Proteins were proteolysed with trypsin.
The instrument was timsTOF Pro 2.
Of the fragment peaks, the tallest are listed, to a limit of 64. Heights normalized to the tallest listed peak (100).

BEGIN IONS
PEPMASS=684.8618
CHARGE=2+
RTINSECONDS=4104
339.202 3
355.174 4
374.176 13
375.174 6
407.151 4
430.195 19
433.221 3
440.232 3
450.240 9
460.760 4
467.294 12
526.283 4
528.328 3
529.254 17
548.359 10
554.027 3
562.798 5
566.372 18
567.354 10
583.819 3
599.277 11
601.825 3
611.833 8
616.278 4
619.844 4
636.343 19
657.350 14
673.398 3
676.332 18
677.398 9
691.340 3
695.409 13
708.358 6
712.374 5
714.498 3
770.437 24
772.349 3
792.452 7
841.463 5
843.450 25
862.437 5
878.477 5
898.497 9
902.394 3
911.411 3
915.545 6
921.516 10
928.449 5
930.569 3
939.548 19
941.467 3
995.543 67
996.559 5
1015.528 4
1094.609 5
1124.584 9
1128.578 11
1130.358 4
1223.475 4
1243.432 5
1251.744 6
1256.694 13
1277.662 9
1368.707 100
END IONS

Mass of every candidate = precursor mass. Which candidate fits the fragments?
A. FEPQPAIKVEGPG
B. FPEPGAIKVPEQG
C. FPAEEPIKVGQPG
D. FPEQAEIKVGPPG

FPEPGAIKVPEQG, choice B. Series b and y, matched ions: 4 for A, 13 for B, 2 for C and 4 for D.

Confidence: 0.99
Ions assigned:
precursor 1368.707
y10 995.543
y7 770.437
b9 939.548
y4 430.195
precursor-NH3 2+ 676.332
y5 529.254
y6 657.350
b3 374.176
internal-PGAIK 467.294
b6 599.277
b9-H2O 921.516
y9 898.497
y11 1124.584
y11 2+ 562.798
b7 712.374
y8 841.463
internal-PGAI 339.202